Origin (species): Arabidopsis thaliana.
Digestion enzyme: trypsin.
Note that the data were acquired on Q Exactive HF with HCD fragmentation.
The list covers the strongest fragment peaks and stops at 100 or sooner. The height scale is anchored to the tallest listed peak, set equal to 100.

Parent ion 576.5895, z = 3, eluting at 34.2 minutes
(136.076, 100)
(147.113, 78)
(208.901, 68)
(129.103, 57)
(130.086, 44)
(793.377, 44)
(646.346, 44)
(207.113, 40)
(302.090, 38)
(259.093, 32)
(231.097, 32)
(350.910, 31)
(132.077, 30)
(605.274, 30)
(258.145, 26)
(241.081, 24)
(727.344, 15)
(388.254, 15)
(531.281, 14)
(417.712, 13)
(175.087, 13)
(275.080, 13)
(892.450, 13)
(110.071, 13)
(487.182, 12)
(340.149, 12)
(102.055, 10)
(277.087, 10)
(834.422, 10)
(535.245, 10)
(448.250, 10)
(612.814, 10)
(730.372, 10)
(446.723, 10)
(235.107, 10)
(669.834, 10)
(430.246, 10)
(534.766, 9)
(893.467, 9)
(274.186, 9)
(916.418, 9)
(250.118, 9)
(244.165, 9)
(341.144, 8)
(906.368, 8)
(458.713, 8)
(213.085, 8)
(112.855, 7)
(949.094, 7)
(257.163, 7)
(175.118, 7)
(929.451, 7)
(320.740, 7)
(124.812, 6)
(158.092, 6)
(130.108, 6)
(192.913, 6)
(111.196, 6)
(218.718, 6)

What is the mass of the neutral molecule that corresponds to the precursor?
1726.747 Da, obtained as 3 × (m/z − 1.00728).

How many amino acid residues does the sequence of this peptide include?
It contains 14 residues.

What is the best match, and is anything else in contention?
NC(+57.02)DNYQVTKDDVEK
Est. probability: 99%

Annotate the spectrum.
136.08 imm. Y; 147.11 y1; 129.10 y1-H2O; 130.09 y1-NH3; 605.27 y5; 258.15 y2-H2O; 727.34 y12++; 531.28 y9++; 417.71 y7++; 275.08 b2; 102.06 imm. E; 834.42 y7; 612.81 y10++; 669.83 y11++